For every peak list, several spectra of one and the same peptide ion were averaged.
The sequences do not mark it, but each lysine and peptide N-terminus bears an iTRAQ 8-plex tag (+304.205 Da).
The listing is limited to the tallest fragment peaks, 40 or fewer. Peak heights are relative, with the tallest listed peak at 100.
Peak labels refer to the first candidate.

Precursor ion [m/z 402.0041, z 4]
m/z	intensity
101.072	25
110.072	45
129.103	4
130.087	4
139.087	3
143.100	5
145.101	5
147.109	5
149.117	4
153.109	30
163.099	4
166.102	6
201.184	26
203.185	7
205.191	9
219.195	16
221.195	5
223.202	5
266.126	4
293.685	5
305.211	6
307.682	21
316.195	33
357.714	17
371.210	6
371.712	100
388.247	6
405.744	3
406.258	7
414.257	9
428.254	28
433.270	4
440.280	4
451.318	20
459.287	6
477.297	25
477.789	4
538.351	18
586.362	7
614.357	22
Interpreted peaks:
101.072 imm Q
110.072 imm H
266.126 int HQ
305.211 whole tag
307.682 b3^2
371.712 b4^2
406.258 b1
428.254 b5^2
451.318 y1
459.287 b2-18
477.297 b2
477.789 b6^2
538.351 y2
586.362 a3
614.357 b3
Top candidate: TAHQLVLSK (prob. 99%)
Chemical formula: C58[13C]14H125N19[15N]2O19 | Bond coverage: 8 of 8 | Protein's organism: Escherichia coli | Residues the ladder does not order: none

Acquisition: The sample analysed here came from Escherichia coli. Fragmentation was carried out by HCD.